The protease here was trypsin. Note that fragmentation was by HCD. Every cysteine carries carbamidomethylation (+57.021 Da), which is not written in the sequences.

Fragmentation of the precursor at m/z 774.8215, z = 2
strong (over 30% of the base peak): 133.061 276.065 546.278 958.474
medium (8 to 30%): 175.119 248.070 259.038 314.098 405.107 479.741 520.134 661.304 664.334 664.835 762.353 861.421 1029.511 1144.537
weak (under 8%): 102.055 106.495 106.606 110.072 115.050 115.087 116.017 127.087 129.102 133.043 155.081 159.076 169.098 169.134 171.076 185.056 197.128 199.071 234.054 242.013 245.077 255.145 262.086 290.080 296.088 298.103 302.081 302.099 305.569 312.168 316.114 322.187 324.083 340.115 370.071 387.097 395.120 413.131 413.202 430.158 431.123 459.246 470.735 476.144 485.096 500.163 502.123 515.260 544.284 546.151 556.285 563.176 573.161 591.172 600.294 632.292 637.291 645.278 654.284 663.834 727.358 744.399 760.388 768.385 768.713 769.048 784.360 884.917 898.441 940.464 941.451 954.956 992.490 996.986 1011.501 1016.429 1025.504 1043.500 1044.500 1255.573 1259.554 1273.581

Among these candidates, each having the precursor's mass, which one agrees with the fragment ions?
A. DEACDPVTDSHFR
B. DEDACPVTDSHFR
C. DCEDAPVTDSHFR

Selected: C, DCEDAPVTDSHFR. Compare the matched b and y ions: 13 for A, 11 for B and 18 for C.

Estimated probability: 99%
Annotated peaks:
- 175.119: y1
- 322.187: y2
- 459.246: y3
- 546.278: y4
- 661.304: y5
- 762.353: y6
- 861.421: y7
- 958.474: y8
- 479.741: y8 2+
- 1029.511: y9
- 515.260: y9 2+
- 1144.537: y10
- 1273.581: y11
- 637.291: y11 2+
- 276.065: b2
- 405.107: b3
- 520.134: b4
- 591.172: b5
- 940.464: y8-H2O
- 941.451: y8-NH3
- 470.735: y8-H2O 2+
- 1011.501: y9-H2O
- 1255.573: y11-H2O
- 387.097: b3-H2O
- 502.123: b4-H2O
- 573.161: b5-H2O
- 248.070: a2
- 563.176: a5
- 169.098: internal AP
- 169.134: internal PV-CO
- 197.128: internal PV
- 245.077: internal ED
- 262.086: internal CE-CO
- 290.080: internal CE
- 298.103: internal EDA-H2O
- 316.114: internal EDA
- 413.202: internal PVTD
- 476.144: internal CEDA
- 102.055: Imm-E
- 110.072: Imm-H
- 133.043: Imm-C(cam)